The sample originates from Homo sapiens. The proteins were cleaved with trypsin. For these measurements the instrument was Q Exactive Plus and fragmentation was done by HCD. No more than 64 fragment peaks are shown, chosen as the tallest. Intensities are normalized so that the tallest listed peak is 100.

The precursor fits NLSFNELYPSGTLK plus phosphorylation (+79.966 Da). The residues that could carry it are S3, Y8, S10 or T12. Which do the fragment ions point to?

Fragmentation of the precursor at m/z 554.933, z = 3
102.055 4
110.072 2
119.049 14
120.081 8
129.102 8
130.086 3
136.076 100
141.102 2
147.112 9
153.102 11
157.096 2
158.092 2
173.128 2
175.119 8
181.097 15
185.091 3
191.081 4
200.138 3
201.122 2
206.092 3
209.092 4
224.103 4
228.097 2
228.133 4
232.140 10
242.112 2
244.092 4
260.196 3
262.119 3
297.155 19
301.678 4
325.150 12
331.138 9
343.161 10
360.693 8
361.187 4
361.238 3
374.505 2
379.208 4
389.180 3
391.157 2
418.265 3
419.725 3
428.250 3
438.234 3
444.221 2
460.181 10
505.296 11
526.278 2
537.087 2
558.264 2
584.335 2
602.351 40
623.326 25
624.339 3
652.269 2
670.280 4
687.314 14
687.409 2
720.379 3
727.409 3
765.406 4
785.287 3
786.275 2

A fit to y7+ at 765.406 and b6+ at 785.287 is obtained with S3 and not with Y8. The ions y6++ at 301.678, y5+ at 505.296 and y6+ at 602.351 fit S3 and not S10. The evidence from y6++ at 301.678, y5+ at 505.296 and y6+ at 602.351 fits S3 and not T12. The modified residue is S3: NLS[Phospho]FNELYPSGTLK.

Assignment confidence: firm, 99%
Fragment annotation: 102.055 -> imm E; 120.081 -> imm F; 129.102 -> y1-H2O+; 130.086 -> y1-NH3+; 136.076 -> imm Y; 147.112 -> y1+; 157.096 -> internal PS-CO; 185.091 -> internal PS; 200.138 -> a2+; 201.122 -> y4-NH3++; 224.103 -> internal PSG-H2O; 228.133 -> b2+; 242.112 -> internal PSG; 244.092 -> internal NE; 260.196 -> y2+; 262.119 -> internal FN; 297.155 -> b3-H3PO4+; 301.678 -> y6++; 343.161 -> internal PSGT; 391.157 -> internal FNE; 418.265 -> y4+; 444.221 -> b4-H3PO4+; 505.296 -> y5+; 558.264 -> b5-H3PO4+; 584.335 -> y6-H2O+; 602.351 -> y6+; 687.314 -> b6-H3PO4+; 765.406 -> y7+; 785.287 -> b6+